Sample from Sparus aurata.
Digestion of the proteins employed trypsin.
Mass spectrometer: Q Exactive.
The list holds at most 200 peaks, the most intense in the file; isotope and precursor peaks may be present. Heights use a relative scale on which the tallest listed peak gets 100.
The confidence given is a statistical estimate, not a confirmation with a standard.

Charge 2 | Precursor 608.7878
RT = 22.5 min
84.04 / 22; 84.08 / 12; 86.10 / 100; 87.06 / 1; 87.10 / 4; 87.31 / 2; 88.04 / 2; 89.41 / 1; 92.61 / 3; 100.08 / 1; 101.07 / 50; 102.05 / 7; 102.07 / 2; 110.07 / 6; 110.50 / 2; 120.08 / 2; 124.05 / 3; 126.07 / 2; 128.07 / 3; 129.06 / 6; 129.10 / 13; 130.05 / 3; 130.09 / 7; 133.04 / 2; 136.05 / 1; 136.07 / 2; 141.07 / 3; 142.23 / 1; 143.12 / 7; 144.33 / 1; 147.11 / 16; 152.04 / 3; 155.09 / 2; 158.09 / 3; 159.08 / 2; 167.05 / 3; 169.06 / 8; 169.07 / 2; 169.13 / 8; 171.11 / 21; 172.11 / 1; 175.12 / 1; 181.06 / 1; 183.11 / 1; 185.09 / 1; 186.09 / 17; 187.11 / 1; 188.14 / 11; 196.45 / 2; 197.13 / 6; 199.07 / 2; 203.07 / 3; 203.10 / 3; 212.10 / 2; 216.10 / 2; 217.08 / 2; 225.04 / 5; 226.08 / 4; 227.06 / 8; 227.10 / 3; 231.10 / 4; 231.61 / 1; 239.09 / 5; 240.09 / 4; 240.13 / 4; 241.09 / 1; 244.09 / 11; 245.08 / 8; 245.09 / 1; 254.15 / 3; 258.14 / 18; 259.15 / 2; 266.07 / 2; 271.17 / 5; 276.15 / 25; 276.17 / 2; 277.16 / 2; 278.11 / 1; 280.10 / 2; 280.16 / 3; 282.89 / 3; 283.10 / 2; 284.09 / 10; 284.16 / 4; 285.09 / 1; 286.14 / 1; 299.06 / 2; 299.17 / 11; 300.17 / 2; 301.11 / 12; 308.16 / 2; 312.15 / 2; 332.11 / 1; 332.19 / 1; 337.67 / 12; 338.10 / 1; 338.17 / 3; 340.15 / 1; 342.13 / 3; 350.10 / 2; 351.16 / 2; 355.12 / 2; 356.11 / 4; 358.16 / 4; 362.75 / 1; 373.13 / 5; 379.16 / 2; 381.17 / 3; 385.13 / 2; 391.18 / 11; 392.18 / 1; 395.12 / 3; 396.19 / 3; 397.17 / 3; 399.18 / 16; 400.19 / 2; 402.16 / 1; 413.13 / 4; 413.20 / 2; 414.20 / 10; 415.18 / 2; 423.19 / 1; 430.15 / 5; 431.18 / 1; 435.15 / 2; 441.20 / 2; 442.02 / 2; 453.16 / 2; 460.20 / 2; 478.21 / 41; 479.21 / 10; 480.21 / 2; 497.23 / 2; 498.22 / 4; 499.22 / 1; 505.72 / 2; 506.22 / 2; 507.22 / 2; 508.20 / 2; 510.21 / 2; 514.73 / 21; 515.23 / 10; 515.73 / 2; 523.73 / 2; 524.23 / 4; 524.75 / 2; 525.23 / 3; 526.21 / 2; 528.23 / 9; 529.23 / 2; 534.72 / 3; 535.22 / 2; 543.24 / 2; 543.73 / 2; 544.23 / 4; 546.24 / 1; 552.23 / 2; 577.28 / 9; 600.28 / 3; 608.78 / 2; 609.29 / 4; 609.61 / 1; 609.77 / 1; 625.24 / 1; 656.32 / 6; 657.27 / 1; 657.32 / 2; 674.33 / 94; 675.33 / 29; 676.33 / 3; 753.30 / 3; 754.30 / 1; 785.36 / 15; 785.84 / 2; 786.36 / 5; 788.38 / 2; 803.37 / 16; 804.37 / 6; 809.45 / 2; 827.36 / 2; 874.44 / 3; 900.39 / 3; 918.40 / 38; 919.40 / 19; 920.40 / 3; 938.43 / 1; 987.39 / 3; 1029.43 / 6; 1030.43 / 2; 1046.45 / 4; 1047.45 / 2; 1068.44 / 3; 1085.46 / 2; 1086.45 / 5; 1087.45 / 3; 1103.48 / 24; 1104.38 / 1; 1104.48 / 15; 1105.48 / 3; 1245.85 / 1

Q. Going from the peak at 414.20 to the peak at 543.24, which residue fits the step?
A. That is a gap of 129.04, so it matches glutamate (E) (residue mass 129.04).

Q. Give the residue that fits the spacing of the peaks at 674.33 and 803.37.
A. The observed gap, 129.04, agrees with the residue mass of glutamate (E), 129.04.

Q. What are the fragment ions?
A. 147.11 -> y1, 276.15 -> y2, 391.18 -> y3, 478.21 -> y4, 577.28 -> y5, 674.33 -> y6, 337.67 -> y6(2+), 803.37 -> y7, 918.40 -> y8, 1046.45 -> y9, 523.73 -> y9(2+), 1103.48 -> y10, 171.11 -> b2, 299.17 -> b3, 414.20 -> b4, 543.24 -> b5, 129.10 -> y1-18, 130.09 -> y1-17, 258.14 -> y2-18, 460.20 -> y4-18, 656.32 -> y6-18, 785.36 -> y7-18, 900.39 -> y8-18, 1029.43 -> y9-17, 514.73 -> y9-18(2+), 1086.45 -> y10-17, 543.73 -> y10-17(2+), 396.19 -> b4-18, 397.17 -> b4-17, 525.23 -> b5-18, 526.21 -> b5-17, 143.12 -> a2, 271.17 -> a3, 600.28 -> precursor-17(2+), 608.78 -> precursor(2+), 158.09 -> int(GQ-28), 169.13 -> int(PV-28), 186.09 -> int(GQ), 187.11 -> int(VS), 197.13 -> int(PV), 203.07 -> int(SD), 216.10 -> int(QD-28), 217.08 -> int(DE-28), 227.06 -> int(DE-18), 227.10 -> int(EP), 244.09 -> int(QD), 245.08 -> int(DE), 284.16 -> int(PVS), 301.11 -> int(GQD), 332.11 -> int(SDE), 342.13 -> int(DEP), 355.12 -> int(QDE-18), 373.13 -> int(QDE), 399.18 -> int(PVSD), 413.20 -> int(EPVS), 430.15 -> int(GQDE), 441.20 -> int(DEPV), 528.23 -> int(PVSDE), 84.04 -> Imm-E-18, 84.08 -> Imm-K-17, 86.10 -> Imm-L/I, 88.04 -> Imm-D, 101.07 -> Imm-Q, 102.05 -> Imm-E, 87.10 -> Imm-L/I iso1, 102.07 -> Imm-Q iso1, 172.11 -> b2 iso1, 245.09 -> int(QD) iso1, 259.15 -> y2-18 iso1, 277.16 -> y2 iso1, 300.17 -> b3 iso1, 338.17 -> y6(2+) iso1, 392.18 -> y3 iso1, 400.19 -> int(PVSD) iso1, 479.21 -> y4 iso1, 515.23 -> y9-18(2+) iso1, 515.73 -> y9-18(2+) iso2, 529.23 -> int(PVSDE) iso1, 657.32 -> y6-18 iso1, 675.33 -> y6 iso1, 676.33 -> y6 iso2, 786.36 -> y7-18 iso1, 804.37 -> y7 iso1, 919.40 -> y8 iso1, 920.40 -> y8 iso2, 1030.43 -> y9-17 iso1, 1047.45 -> y9 iso1, 1087.45 -> y10-17 iso1, 1104.48 -> y10 iso1, 1105.48 -> y10 iso2

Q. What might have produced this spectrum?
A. LGQDEPVSDEK
Assignment confidence: very strong

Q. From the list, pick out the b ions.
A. b2, b3, b4 and b5.

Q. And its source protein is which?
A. Uncharacterized LOC115575854 (LOC115575854, A0A671XHW8), residues 51 to 61.

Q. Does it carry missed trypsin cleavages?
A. Missed cleavages: none.